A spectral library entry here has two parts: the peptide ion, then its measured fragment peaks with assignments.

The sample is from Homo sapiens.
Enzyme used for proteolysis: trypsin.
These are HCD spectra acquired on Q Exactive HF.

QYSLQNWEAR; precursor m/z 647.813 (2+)
101.072 = 15 a1
129.103 = 13
130.087 = 4
136.076 = 15 imm(Y)
140.107 = 44
147.113 = 6
154.050 = 8
157.134 = 7
173.129 = 16 int(SL-CO)
175.120 = 24 y1
201.123 = 7 int(SL)
202.156 = 6
213.124 = 8
219.114 = 6
242.151 = 6 int(LQ)
243.109 = 5 int(QN)
246.125 = 36
246.157 = 40 y2
247.108 = 37
254.151 = 5
261.157 = 6
264.135 = 45 a2
274.119 = 17 b2-H2O
275.101 = 9 b2-NH3
292.129 = 13 b2
303.247 = 8
344.124 = 6
361.151 = 15 b3-H2O
362.135 = 16 b3-NH3
369.251 = 5
375.199 = 17 y3
379.163 = 6 b3
393.192 = 5 y6-H2O^2+
429.215 = 12
447.225 = 6
457.213 = 6
466.267 = 5
511.299 = 7
555.314 = 5
561.278 = 24 y4
616.331 = 5
629.803 = 9
630.296 = 12
638.808 = 87 p-H2O^2+
658.298 = 8 y5-NH3
675.321 = 60 y5
732.374 = 5
739.414 = 8
763.457 = 9
785.370 = 5 y6-H2O
786.355 = 29 y6-NH3
803.381 = 63 y6
810.449 = 14
863.415 = 12
916.466 = 30 y7
927.411 = 10
986.470 = 6 y8-NH3
994.558 = 5
1003.497 = 100 y8
1031.459 = 5 b8-H2O
1059.558 = 7
1060.547 = 5
1081.601 = 5
1166.555 = 11 y9
Estimated probability: 0.99

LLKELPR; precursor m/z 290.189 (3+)
69.035 = 10
70.066 = 6 imm(P)
81.070 = 4
81.276 = 2
84.082 = 13 imm(K-NH3)
85.066 = 4
86.097 = 100 imm(L/I)
86.103 = 3
97.065 = 3
115.075 = 3
120.082 = 5
123.079 = 3
123.117 = 20
127.111 = 4
129.055 = 7
129.103 = 52
136.590 = 6 y2^2+
143.095 = 20
169.086 = 6
175.120 = 16 y1
177.103 = 7
183.101 = 2
184.132 = 4
190.125 = 20
193.139 = 17
198.150 = 8
199.181 = 6 a2
202.108 = 20
204.799 = 3
209.116 = 2
216.406 = 3
217.107 = 8
223.488 = 14
223.820 = 4
227.128 = 4
237.111 = 4
240.132 = 3
242.188 = 5
245.151 = 6
255.120 = 5
255.147 = 6 y2-NH3
256.824 = 4
264.669 = 6
272.172 = 33 y2
273.132 = 4
273.170 = 36
284.185 = 5 p-H2O^3+
285.207 = 6
303.236 = 5
313.187 = 7 y5-NH3^2+
321.701 = 14 y5^2+
343.232 = 4
345.240 = 8
364.720 = 4
371.227 = 3 int(LKE)
375.235 = 8
378.244 = 6 y6^2+
385.258 = 10 y3
402.214 = 14
456.320 = 6 a4
484.314 = 5 b4
496.283 = 4 y4-H2O
514.300 = 37 y4
642.393 = 6 y5
Estimated probability: 0.90

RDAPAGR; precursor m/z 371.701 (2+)
60.057 = 45
70.066 = 60 imm(P)
71.050 = 3
73.048 = 51
91.058 = 34
92.922 = 8
92.929 = 4
100.051 = 6
100.113 = 31
101.060 = 3
110.072 = 7
111.045 = 10
112.088 = 26 imm(R-NH3)
114.092 = 3
115.087 = 14
116.071 = 11
129.055 = 16
129.103 = 9
140.082 = 5
147.066 = 6
157.109 = 11 y1-H2O
158.093 = 31 y1-NH3
172.108 = 4
175.119 = 56 y1
183.125 = 5
184.169 = 7
185.129 = 3
185.166 = 5
197.103 = 4
198.088 = 4
200.619 = 3 y4^2+
212.103 = 4 b4-NH3^2+
213.088 = 10
214.145 = 14
215.115 = 18 y2-NH3
220.616 = 4 b4^2+
227.116 = 6
232.140 = 6 y2
241.120 = 4
255.110 = 11 b2-NH3
268.979 = 5
272.136 = 26 b2
285.010 = 67
286.152 = 5 y3-NH3
315.178 = 5 a3
328.211 = 7
342.179 = 10
343.173 = 20 b3
350.691 = 4
354.187 = 5
355.071 = 60
362.699 = 6 p-H2O^2+
363.189 = 100 p-NH3^2+
383.203 = 6 y4-NH3
400.231 = 18 y4
471.268 = 47 y5
483.270 = 9 a5
511.264 = 15 b5
540.288 = 7 a6
551.259 = 4 b6-NH3
568.284 = 12 b6
569.275 = 8
586.295 = 19 y6
683.346 = 4
Estimated probability: 0.99

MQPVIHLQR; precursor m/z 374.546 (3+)
84.045 = 5 imm(Q-NH3)
84.082 = 15
86.097 = 39 imm(L/I)
101.072 = 6 imm(Q)
104.054 = 100 imm(M)
110.072 = 17 imm(H)
120.081 = 11
129.103 = 15
130.097 = 8
136.076 = 16
140.107 = 13
143.119 = 4
147.114 = 4
149.075 = 42
158.094 = 3 y1-NH3
169.134 = 54 int(PV-CO)
173.130 = 4
175.119 = 28 y1
185.166 = 5
197.129 = 41 int(PV)
204.136 = 7
207.113 = 16
208.111 = 3
213.186 = 3
216.757 = 3
216.781 = 3
223.156 = 4 int(IH-CO)
225.139 = 24
233.165 = 3
243.080 = 12 b2-NH3
244.166 = 10
251.151 = 8 int(IH)
253.134 = 16
257.160 = 10
260.106 = 15 b2
266.125 = 3
270.220 = 4
277.164 = 29 y4^2+
281.165 = 4
286.150 = 3 y2-NH3
288.179 = 3 y7^3+
303.180 = 10 y2
303.236 = 6
310.214 = 4 int(PVI)
324.866 = 5
333.706 = 19 y5^2+
383.241 = 9 y6^2+
416.262 = 29 y3
431.767 = 37 y7^2+
447.277 = 4
451.233 = 8
486.789 = 16
487.288 = 17 y8-NH3^2+
489.284 = 5
513.314 = 15
536.293 = 3 y4-NH3
544.327 = 3
546.324 = 4
553.321 = 53 y4
560.358 = 3 int(PVIHL)
564.318 = 5
666.406 = 62 y5
765.475 = 19 y6
806.456 = 4
Estimated probability: 0.99

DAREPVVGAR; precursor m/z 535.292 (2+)
84.082 = 14
86.097 = 2
110.072 = 5
112.088 = 4 imm(R-NH3)
115.087 = 3
129.103 = 22
133.819 = 3
140.107 = 13
141.982 = 2
147.113 = 5
157.134 = 2
158.093 = 5 y1-NH3
159.077 = 5 a2
159.093 = 5
167.055 = 2
170.062 = 2
175.120 = 21 y1
187.073 = 3 b2
226.156 = 3
244.166 = 4
269.125 = 3
281.052 = 3
286.152 = 4 y3-NH3
299.063 = 16
303.178 = 3 y3
303.249 = 3
326.147 = 4 b3-NH3
326.705 = 5
343.172 = 3 b3
344.979 = 3
359.031 = 3
385.222 = 2 y4-NH3
402.247 = 3 y4
415.039 = 6
433.748 = 3 y8-NH3^2+
442.263 = 2 y8^2+
444.222 = 3 a4
467.719 = 3
472.215 = 5 b4
477.779 = 100 y9^2+
478.358 = 2
488.228 = 3
488.730 = 4
495.780 = 2
497.227 = 3
497.734 = 5
504.784 = 3
526.786 = 7 p-NH3^2+
529.598 = 2
565.794 = 4
598.371 = 21 y6
668.337 = 4 b6
673.835 = 3
709.365 = 4
727.413 = 9 y7
739.404 = 3
767.402 = 4 b7
820.446 = 4
824.431 = 3 b8
866.486 = 3 y8-NH3
867.474 = 4 a9
895.473 = 3 b9
896.464 = 2
913.473 = 3
Estimated probability: 0.99